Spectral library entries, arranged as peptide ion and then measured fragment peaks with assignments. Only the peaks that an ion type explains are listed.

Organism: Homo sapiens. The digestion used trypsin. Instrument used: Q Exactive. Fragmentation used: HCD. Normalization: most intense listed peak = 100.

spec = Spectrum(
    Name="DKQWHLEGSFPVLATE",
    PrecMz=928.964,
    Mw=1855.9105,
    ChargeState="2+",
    peakList=[(148.061, 34, "y1"), (159.092, 33, "Imm-W"), (169.134, 56, "internal PV-CO"), (173.093, 23, "internal AT"), (185.129, 15, "internal LA"), (197.129, 55, "internal PV"), (226.118, 11, "b2-H2O"), (231.098, 26, "y2-H2O"), (249.108, 100, "y2"), (286.178, 13, "internal LAT"), (302.136, 32, "y3-H2O"), (310.213, 38, "internal PVL"), (320.145, 11, "y3"), (372.186, 10, "b3"), (381.250, 24, "internal PVLA"), (415.219, 28, "y4-H2O"), (433.230, 13, "y4"), (558.271, 10, "b4"), (605.788, 23, "b10-H2O^2"), (611.345, 12, "y6-H2O"), (614.792, 43, "b10^2"), (629.353, 34, "y6"), (654.312, 22, "b11-H2O^2"), (663.316, 56, "b11^2"), (667.327, 14, "a5"), (695.329, 34, "b5"), (703.849, 18, "b12-H2O^2"), (712.853, 51, "b12^2"), (769.394, 27, "b13^2"), (780.412, 10, "a6"), (804.913, 25, "b14^2"), (808.409, 39, "b6"), (920.447, 11, "precursor-NH3^2"), (937.457, 33, "b7"), (994.469, 16, "b8"), (1063.501, 16, "b9-H2O"), (1081.505, 29, "b9"), (1200.579, 13, "a10"), (1210.567, 50, "b10-H2O"), (1228.577, 96, "b10"), (1299.643, 10, "y12"), (1396.706, 15, "a12"), (1424.699, 61, "b12"), (1537.783, 27, "b13"), (1608.824, 20, "b14")]
)
Match probability: 99%